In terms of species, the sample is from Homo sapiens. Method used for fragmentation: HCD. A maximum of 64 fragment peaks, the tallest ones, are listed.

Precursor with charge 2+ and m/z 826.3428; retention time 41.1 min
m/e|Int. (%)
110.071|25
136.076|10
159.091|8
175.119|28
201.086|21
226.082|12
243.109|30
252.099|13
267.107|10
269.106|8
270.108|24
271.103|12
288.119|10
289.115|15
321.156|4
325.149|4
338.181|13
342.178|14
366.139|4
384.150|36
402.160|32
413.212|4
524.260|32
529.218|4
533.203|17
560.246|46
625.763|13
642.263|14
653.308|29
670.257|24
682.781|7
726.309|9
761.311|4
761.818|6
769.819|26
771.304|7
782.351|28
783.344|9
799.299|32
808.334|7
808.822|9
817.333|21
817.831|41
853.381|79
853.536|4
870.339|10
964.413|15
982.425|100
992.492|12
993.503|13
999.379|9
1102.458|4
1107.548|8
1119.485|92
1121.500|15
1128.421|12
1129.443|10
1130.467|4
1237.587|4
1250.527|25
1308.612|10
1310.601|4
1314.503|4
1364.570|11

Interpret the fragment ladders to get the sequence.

The precursor sits at m/z 826.3428 with charge 2+, so the neutral mass is 1650.671 Da.

The y-ion series, read from the C-terminus, with a start of 19.018 (water plus a proton):
y1 175.119: +156.101 = R
y2 338.181: +163.062 = Y
y3 524.260: +186.079 = W
y4 653.308: +129.048 = E
y5 782.351: +129.043 = E
y6 853.381: +71.030 = A
y7 982.425: +129.044 = E
y8 1119.485: +137.060 = H
y9 1250.527: +131.042 = M
y10 1364.570: +114.043 = N
Last y ion to whole peptide (MH+): 287.11 = possibly T + W (order not shown)

Starting from a proton (1.007), the b series reads from the N-terminus:
b2 201.086: +200.079 = possibly A + E (order not shown)
b3 288.119: +87.033 = S
b4 402.160: +114.041 = N
b5 533.203: +131.043 = M
b6 670.257: +137.054 = H
b7 799.299: +129.042 = E
b8 870.339: +71.040 = A
b9 999.379: +129.040 = E
b10 1128.421: +129.042 = E
b11 1314.503: +186.082 = W
What is left from the last b ion to MH+ less water: 319.16 = possibly R + Y (order not shown)

These steps get as far as [200.079]SNMHEAEEWYR, leaving the gaps open.

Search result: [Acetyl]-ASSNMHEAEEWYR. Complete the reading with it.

200.079 Da is [Acetyl]-AS, whose residues add up to 200.080.
Total: 1650.673 Da calculated, 1650.671 Da from the precursor.

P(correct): 0.99
Assigned peaks: 110.071: imm. H | 136.076: imm. Y | 159.091: imm. W | 175.119: y1 | 201.086: b2 | 267.107: int(HE) | 269.106: int(MH) | 270.108: b3-H2O | 271.103: int(SSN-H2O) | 288.119: b3 | 289.115: int(SSN) | 321.156: y2-NH3 | 338.181: y2 | 384.150: b4-H2O | 402.160: b4 | 524.260: y3 | 533.203: b5 | 560.246: y8++ | 625.763: y9++ | 642.263: a6 | 653.308: y4 | 670.257: b6 | 682.781: y10++ | 726.309: y11++ | 761.311: y12-NH3++ | 761.818: y12-NH3++ isotope | 769.819: y12++ | 771.304: a7 | 782.351: y5 | 799.299: b7 | 817.333: parent-H2O++ | 817.831: parent-NH3++ | 853.381: y6 | 870.339: b8 | 964.413: y7-H2O | 982.425: y7 | 999.379: b9 | 1102.458: y8-NH3 | 1119.485: y8 | 1128.421: b10 | 1250.527: y9 | 1314.503: b11 | 1364.570: y10